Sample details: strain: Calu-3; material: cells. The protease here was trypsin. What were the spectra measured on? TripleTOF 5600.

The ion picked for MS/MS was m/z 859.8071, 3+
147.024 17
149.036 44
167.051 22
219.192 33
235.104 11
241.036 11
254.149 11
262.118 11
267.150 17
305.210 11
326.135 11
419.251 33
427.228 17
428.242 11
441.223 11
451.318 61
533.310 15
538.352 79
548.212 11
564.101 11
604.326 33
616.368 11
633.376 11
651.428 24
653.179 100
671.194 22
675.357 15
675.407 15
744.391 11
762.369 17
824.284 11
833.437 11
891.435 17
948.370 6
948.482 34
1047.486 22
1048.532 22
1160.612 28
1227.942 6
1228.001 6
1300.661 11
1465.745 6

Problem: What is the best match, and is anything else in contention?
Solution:
- [+304.2054]-NNAASEGVLASFFNSLLSK[+304.2054] (confidence 99%)

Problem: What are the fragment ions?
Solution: 451.318 (y(1)); 538.352 (y(2)); 651.428 (y(3)); 419.251 (b(1)); 604.326 (b(3)); 675.357 (b(4)); 891.435 (b(6)); 948.482 (b(7)); 1160.612 (b(9)); 1465.745 (b(12)); 744.391 (b(5)-H2O); 1300.661 (b(11)-H2O); 305.210 (whole tag)

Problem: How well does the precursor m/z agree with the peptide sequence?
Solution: m/z calculated: 859.8093. Resulting error: -2.5 ppm.